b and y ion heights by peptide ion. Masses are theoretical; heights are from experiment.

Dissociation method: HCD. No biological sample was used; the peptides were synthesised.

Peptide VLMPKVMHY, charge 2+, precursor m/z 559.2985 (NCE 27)
182.081=8 "y1"
213.160=80 "b2"
319.140=11 "y2"
339.176=2 "y5^2"
344.200=6 "b3"
387.702=27 "y6^2"
450.181=6 "y3"
453.222=50 "y7^2"
468.762=11 "b8^2"
509.764=15 "y8^2"
549.249=6 "y4"
569.348=1 "b5"
668.416=2 "b6"
677.344=6 "y5"
774.397=100 "y6"
799.457=5 "b7"
905.437=39 "y7"
936.516=3 "b8"
1018.521=5 "y8"

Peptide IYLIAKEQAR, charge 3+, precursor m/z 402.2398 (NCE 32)
175.119=8 "y1"
246.156=3 "y2"
277.155=34 "b2"
316.180=16 "y5^2"
351.698=24 "y6^2"
374.215=14 "y3"
390.239=3 "b3"
408.240=19 "y7^2"
464.782=14 "y8^2"
503.257=41 "y4"
546.314=5 "y9^2"
631.352=36 "y5"
702.389=100 "y6"
815.473=34 "y7"
928.557=3 "y8"

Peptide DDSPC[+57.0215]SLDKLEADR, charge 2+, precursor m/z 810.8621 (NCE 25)
175.119=12 "y1"
231.061=4 "b2"
290.146=1 "y2"
318.093=3 "b3"
361.183=8 "y3"
415.146=1 "b4"
490.226=5 "y4"
523.777=1 "y9^2"
575.177=1 "b5"
603.310=7 "y5"
603.793=2 "y10^2"
652.319=73 "y11^2"
662.209=1 "b6"
695.835=100 "y12^2"
731.405=17 "y6"
753.349=30 "y13^2"
775.293=3 "b7"
846.432=12 "y7"
890.320=4 "b8"
959.516=5 "y8"
1018.415=1 "b9"
1046.548=8 "y9"
1131.499=3 "b10"
1206.578=4 "y10"
1260.541=4 "b11"
1303.631=6 "y11"
1331.578=1 "b12"
1446.605=7 "b13"

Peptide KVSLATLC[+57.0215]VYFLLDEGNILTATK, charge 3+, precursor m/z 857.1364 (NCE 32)
147.113=20 "y1"
248.160=28 "y2"
315.203=4 "b3"
319.198=30 "y3"
420.245=71 "y4"
437.247=4 "b8^2"
486.781=12 "b9^2"
499.324=13 "b5"
533.329=43 "y5"
568.313=5 "b10^2"
600.372=9 "b6"
641.847=8 "b11^2"
646.413=15 "y6"
713.456=17 "b7"
760.456=14 "y7"
799.427=4 "y14^2"
817.478=57 "y8"
873.486=25 "b8"
946.520=44 "y9"
972.555=67 "b9"
1061.547=100 "y10"
1135.618=55 "b10"
1174.631=59 "y11"
1282.686=40 "b11"
1287.715=21 "y12"
1395.771=17 "b12"
1434.784=9 "y13"

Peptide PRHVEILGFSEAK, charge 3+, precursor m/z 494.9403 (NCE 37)
147.113=26 "y1"
196.114=5 "b3^2"
218.150=31 "y2"
245.648=11 "b4^2"
254.161=20 "b2"
310.169=54 "b5^2"
347.193=6 "y3"
366.711=11 "b6^2"
391.220=47 "b3"
434.225=24 "y4"
451.764=3 "b8^2"
490.288=19 "b4"
581.293=9 "y5"
619.331=100 "b5"
638.314=58 "y6"
732.415=22 "b6"
751.398=24 "y7"
845.499=2 "b7"
864.483=5 "y8"
902.521=3 "b8"

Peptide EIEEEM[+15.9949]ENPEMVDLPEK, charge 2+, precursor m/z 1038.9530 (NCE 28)
147.113=5 "y1"
243.134=8 "b2"
276.155=4 "y2"
372.177=8 "b3"
373.208=100 "y3"
486.292=30 "y4"
501.219=8 "b4"
601.319=40 "y5"
630.262=7 "b5"
700.388=25 "y6"
724.326=1 "y12^2"
777.297=8 "b6"
831.428=16 "y7"
853.368=1 "y14^2"
906.340=10 "b7"
917.890=5 "y15^2"
960.471=5 "y8"
1020.383=15 "b8"
1057.523=94 "y9"
1171.566=35 "y10"
1246.478=4 "b10"
1300.609=19 "y11"
1377.518=1 "b11"
1447.644=11 "y12"
1476.587=2 "b12"
1576.687=7 "y13"
1705.729=2 "y14"